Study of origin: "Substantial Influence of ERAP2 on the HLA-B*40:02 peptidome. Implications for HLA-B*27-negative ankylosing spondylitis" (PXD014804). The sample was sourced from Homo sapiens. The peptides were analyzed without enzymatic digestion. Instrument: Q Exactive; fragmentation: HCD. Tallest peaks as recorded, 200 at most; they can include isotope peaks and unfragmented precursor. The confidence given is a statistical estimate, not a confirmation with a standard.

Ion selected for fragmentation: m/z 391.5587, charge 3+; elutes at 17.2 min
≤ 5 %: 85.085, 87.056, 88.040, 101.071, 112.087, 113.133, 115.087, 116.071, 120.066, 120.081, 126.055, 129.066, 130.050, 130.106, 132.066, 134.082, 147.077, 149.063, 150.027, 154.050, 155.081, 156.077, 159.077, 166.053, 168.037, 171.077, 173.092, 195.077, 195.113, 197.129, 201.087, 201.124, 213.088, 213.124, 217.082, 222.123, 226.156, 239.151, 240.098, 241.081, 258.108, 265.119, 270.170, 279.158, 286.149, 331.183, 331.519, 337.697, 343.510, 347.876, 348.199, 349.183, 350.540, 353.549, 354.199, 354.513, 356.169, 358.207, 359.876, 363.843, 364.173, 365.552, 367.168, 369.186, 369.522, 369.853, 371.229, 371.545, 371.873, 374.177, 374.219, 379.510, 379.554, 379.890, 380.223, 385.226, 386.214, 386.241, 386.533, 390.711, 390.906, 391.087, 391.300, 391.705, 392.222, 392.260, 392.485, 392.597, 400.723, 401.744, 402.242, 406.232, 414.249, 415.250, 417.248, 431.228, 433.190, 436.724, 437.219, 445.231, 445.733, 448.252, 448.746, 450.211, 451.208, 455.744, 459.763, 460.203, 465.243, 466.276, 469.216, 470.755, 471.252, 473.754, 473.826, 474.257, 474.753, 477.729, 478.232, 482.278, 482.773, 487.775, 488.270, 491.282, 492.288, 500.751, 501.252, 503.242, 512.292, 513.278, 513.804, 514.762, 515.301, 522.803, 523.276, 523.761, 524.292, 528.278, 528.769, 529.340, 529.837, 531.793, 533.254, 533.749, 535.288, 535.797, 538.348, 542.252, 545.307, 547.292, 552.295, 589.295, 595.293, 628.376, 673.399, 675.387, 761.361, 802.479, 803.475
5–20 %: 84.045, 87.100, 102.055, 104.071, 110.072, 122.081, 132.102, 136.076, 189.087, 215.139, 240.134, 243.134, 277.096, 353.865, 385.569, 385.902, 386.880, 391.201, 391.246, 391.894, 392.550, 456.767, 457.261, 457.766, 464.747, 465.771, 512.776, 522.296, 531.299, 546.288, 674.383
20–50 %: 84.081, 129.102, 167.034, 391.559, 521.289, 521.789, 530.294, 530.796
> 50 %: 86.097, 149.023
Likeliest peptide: IEQKKEREL (0.99)
Calculated monoisotopic mass: 1171.6561 Da | Precursor mass error: -1.5 ppm | Matched intensity: 47% | Bonds covered: 8 of 8 | From protein: Protein SFI1 homolog (SFI1, A8K8P3) | Protein positions: 429-437
Assignments:
  132.102 y_1
  417.248 y_3
  546.288 y_4
  674.383 y_5
  337.697 y_5²⁺
  802.479 y_6
  401.744 y_6²⁺
  465.771 y_7²⁺
  530.294 y_8²⁺
  353.865 y_8³⁺
  243.134 b_2
  456.767 b_7²⁺
  521.289 b_8²⁺
  528.278 y_4-H2O
  457.261 y_7-NH3²⁺
  448.252 b_7-NH3²⁺
  512.776 b_8-NH3²⁺
  215.139 a_2
  391.559 precursor³⁺
  386.241 int(KKE)
  414.249 int(KER)
  84.045 immonium E-H2O
  84.081 immonium K-NH3
  86.097 immonium L/I
  101.071 immonium Q
  102.055 immonium E
  112.087 immonium R-NH3
  85.085 immonium K-NH3+i
  87.100 immonium L/I+i
  354.199 y_8³⁺+i
  391.894 precursor³⁺+i
  402.242 y_6²⁺+i
  457.766 y_7-NH3²⁺+i
  466.276 y_7²⁺+i
  513.278 b_8-NH3²⁺+i
  521.789 b_8²⁺+i
  530.796 y_8²⁺+i
  531.299 y_8²⁺+2i
  547.292 y_4+i
  675.387 y_5+i
  803.475 y_6+i